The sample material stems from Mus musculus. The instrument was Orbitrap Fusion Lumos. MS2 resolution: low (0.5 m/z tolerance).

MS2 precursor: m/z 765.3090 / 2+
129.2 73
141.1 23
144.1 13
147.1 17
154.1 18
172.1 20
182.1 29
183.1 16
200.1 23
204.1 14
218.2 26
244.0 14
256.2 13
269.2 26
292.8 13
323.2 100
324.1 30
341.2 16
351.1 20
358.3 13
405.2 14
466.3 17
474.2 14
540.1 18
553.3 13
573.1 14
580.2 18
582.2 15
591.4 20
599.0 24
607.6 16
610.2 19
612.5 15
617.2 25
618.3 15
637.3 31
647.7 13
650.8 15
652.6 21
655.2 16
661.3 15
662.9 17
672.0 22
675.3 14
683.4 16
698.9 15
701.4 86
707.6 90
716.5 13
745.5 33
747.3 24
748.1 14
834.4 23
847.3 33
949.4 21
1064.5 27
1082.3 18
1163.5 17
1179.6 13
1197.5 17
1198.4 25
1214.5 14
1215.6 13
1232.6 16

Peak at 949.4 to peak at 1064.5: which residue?
The peaks are 115.1 apart, matching aspartate (D) with residue mass 115.0.

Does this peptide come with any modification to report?
The answer is yes: phosphorylation on S3.

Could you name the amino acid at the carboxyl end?
A, that is, alanine.

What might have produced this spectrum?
{"QAS[+79.9663]VDDSREEDKA": "99%"}

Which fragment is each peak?
218.2: y2
747.3: y6
834.4: y7
949.4: y8
1064.5: y9
1163.5: y10
701.4: y12^2
200.1: b2
1197.5: b10
1232.6: y11-H3PO4
182.1: b2-H2O
269.2: b3-H3PO4
1214.5: b11-H3PO4
672.0: b12-H3PO4^2
172.1: a2
716.5: parent-H3PO4^2
1215.6: b11-H3PO4 M+1

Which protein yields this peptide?
Protein phosphatase Slingshot homolog 3 (Ssh3, Q8K330), residues 637 to 649.

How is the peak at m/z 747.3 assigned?
The peak at m/z 747.3 is the ion y6, which here means the last 6 residues (REEDKA), charge 1+.